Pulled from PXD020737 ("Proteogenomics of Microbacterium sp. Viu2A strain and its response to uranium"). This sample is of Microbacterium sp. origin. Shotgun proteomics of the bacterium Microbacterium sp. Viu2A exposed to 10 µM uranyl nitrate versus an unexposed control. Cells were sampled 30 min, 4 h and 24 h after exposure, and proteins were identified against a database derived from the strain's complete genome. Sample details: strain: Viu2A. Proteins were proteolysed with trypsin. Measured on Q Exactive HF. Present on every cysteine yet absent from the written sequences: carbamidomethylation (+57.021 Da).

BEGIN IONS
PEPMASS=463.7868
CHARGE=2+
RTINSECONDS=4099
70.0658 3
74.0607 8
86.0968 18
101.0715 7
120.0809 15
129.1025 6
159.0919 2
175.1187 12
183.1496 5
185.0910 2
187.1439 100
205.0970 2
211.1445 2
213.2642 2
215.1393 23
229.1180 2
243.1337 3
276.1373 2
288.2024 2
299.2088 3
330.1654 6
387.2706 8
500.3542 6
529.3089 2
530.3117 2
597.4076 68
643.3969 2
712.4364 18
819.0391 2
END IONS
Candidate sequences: {"TLDPIVLR": "99%"}
Calculated mass: 925.5597 Da
Precursor mass error: -0.7 ppm
Share of listed intensity explained: 85%
Bond coverage: 6 of 7
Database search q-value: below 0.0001
Observed mass: 925.559 Da
Labelled peaks: {"70.0658": "imm(P)", "74.0607": "a1+", "86.0968": "imm(L/I)", "175.1187": "y1+", "183.1496": "PI-CO internal", "187.1439": "a2+", "211.1445": "PI internal", "215.1393": "b2+", "229.1180": "LD internal", "288.2024": "y2+", "299.2088": "y5++", "330.1654": "b3+", "387.2706": "y3+", "500.3542": "y4+", "597.4076": "y5+", "712.4364": "y6+"}